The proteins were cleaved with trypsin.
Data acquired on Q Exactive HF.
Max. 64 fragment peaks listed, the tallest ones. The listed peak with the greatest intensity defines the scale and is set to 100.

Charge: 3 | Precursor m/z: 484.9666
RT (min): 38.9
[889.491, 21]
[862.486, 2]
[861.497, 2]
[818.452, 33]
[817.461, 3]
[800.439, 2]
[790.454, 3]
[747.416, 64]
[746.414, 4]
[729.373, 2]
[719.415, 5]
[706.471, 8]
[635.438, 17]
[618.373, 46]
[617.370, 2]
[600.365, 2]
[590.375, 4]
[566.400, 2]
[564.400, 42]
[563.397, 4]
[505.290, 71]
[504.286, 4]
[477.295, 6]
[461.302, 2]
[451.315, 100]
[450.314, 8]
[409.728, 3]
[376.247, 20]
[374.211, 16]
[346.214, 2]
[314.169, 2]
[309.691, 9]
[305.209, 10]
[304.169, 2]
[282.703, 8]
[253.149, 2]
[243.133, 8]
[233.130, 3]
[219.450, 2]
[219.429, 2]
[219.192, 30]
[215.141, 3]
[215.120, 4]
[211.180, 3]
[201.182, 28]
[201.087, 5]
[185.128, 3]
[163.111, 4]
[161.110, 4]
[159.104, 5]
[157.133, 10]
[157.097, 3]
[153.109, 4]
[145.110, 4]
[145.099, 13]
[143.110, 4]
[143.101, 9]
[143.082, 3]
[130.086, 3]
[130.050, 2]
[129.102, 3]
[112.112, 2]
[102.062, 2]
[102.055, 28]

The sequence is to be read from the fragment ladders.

The precursor, m/z 484.9666 with charge state 3+, has neutral mass 1451.878 Da.

For the y series, read from the C-terminus and start from water plus a proton (19.018):
y1 451.315: +432.297 = K(+304.21)
y2 564.400: +113.085 = L/I
y3 635.438: +71.038 = A
y4 706.471: +71.033 = A
How far from the last y ion to MH+? 746.41 = a gap, not read here

For the b series, read from the N-terminus and start from a proton (1.007):
b1 376.247: +375.240 = A with the terminal +304.21
b2 505.290: +129.043 = E
b3 618.373: +113.083 = L/I
b4 747.416: +129.043 = E
b5 818.452: +71.036 = A
b6 889.491: +71.039 = A
What is left from the last b ion to MH+ less water: 545.38 = a gap, perhaps K(+304.21) + L/I

[iTRAQ8plex]-AELEAALK[iTRAQ8plex], calculated mass 1451.881 Da, is the peptide that was matched. Note that the steps do not separate L from I.

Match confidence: 0.99
Marked peaks: 102.055: imm E, 143.082: int(AA), 157.133: int(AL-CO), 185.128: int(AL), 201.087: int(EA), 243.133: int(EL), 282.703: y(2)²⁺, 305.209: cleaved tag, 314.169: int(LEA), 376.247: b(1), 451.315: y(1), 477.295: a(2), 505.290: b(2), 564.400: y(2), 590.375: a(3), 600.365: b(3)-H2O, 618.373: b(3), 635.438: y(3), 706.471: y(4), 747.416: b(4), 790.454: a(5), 800.439: b(5)-H2O, 818.452: b(5), 861.497: a(6), 889.491: b(6)